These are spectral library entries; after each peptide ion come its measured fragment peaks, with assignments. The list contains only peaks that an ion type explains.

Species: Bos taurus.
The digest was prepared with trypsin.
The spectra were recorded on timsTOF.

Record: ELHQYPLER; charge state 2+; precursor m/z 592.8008
266.125 7 int(HQ)
362.180 7 b3-H2O
379.207 9 int(LHQ)
380.191 25 b3
508.245 14 b4
514.294 43 y4
528.281 5 y8^2+
583.796 18 parent-H2O^2+
660.335 13 y5-NH3
671.318 6 b5
677.362 27 y5
805.414 100 y6
942.475 16 y7
How sure: 99%

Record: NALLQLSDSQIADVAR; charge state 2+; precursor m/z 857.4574
299.172 18 b3
355.231 23 int(LLQ)
412.253 15 b4
531.289 18 y5
540.305 42 b5
644.372 22 y6
653.389 47 b6
699.856 12 y13-NH3^2+
708.374 14 y13^2+
855.460 13 b8
859.461 68 y8
974.493 23 y9
975.490 26 y9 M+1
1061.517 100 y10
1174.591 49 y11
1302.672 33 y12
1713.902 66 parent
How sure: 99%

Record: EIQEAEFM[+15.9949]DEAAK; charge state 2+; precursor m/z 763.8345
215.141 8 a2
258.108 13 int(QE)
289.190 7 y3
353.184 55 b3-H2O
371.189 33 b3
418.228 9 y4
458.185 6 int(QEAE)
500.231 22 b4
533.252 6 y5
553.259 25 b5-H2O
571.268 15 b5
633.765 12 y11-H2O^2+
642.770 37 y11^2+
680.290 35 y6
682.298 17 b6-H2O
827.356 100 y7
892.399 20 y8-CH4SO
956.398 79 y8
963.430 41 y9-CH4SO
1027.441 49 y9
1156.484 51 y10
1267.521 38 y11-NH3
1284.525 15 y11
1285.535 16 y11 M+1
How sure: 99%